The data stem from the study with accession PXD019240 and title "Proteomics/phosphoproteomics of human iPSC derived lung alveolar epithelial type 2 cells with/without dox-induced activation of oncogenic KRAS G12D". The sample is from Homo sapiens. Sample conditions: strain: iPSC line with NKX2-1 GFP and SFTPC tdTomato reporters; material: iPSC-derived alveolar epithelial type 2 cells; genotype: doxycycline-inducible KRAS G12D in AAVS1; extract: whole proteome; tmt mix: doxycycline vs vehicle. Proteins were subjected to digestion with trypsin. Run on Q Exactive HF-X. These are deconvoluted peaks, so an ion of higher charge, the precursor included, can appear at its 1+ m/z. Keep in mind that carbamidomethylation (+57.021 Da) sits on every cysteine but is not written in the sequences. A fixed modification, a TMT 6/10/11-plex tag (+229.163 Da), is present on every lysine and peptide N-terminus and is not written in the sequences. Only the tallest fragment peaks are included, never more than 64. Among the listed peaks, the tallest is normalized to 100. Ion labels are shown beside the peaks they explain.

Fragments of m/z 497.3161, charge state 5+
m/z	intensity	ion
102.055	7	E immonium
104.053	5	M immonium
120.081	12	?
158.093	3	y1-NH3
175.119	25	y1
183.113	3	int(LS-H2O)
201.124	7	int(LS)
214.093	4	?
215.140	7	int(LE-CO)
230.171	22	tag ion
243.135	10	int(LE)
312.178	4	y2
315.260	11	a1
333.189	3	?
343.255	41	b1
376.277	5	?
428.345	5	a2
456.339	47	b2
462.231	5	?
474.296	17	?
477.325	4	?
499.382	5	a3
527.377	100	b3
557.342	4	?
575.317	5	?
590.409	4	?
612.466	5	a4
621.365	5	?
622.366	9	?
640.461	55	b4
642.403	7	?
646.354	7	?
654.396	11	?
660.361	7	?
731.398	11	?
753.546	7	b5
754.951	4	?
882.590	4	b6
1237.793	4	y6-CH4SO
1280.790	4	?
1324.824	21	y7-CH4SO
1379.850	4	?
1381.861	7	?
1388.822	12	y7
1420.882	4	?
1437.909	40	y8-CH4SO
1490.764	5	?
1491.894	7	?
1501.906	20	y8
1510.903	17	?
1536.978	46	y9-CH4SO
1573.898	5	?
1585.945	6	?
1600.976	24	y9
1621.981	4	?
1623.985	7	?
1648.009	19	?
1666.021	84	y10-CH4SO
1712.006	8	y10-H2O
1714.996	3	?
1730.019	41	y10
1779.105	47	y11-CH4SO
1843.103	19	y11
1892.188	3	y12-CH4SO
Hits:
1. LIALLEVLSQKKM[Oxidation]HR: 99%
Modifications: oxidation on M13
Error: +0.1 ppm
Share of listed intensity explained: 78%
From protein: Filamin-A (FLNA, P21333)
Protein positions: 77-91
Organism: Homo sapiens
Order taken from the database: S9-M13